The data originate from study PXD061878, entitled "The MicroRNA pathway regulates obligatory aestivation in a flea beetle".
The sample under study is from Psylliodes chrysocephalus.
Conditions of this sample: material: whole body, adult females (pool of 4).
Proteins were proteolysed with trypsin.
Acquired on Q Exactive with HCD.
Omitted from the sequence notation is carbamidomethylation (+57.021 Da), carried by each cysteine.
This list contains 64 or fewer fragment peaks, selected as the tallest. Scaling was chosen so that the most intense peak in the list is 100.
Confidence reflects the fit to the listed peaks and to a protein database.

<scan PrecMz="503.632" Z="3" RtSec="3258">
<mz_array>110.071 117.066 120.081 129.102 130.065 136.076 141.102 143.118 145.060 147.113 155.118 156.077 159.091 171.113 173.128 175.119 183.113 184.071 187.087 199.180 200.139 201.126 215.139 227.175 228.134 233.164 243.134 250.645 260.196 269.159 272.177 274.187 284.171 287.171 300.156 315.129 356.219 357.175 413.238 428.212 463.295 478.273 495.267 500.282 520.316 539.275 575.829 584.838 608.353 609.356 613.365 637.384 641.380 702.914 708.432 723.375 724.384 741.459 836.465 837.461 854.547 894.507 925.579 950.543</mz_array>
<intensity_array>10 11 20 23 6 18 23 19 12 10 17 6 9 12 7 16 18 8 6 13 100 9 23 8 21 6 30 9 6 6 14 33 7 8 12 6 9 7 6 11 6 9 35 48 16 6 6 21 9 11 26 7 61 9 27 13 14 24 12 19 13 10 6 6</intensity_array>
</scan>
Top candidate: NILENALKLPEVR
Confidence: 0.99
Close rivals: none
Elemental formula: C67H117N19O20 | Share of listed intensity explained: 51% | Cleavages seen: 10 of 12 | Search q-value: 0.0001 | Observed mass: 1507.874 Da | Order not fixed by the main ion series: N1-I2, P10-E11
Identified fragments:
y1 175.119
y2 274.187
y4 500.282
y4(2+) 250.645
y5 613.365
y6 741.459
y7 854.547
y8 925.579
y8(2+) 463.295
y9(2+) 520.316
y10(2+) 584.838
y11(2+) 641.380
b2 228.134
y10-18(2+) 575.829
a2 200.139
int. IL-28 199.180
int. LE-28 215.139
int. IL 227.175
int. LE 243.134
int. ENA 315.129
int. ILE 356.219
int. LEN 357.175
int. LENA 428.212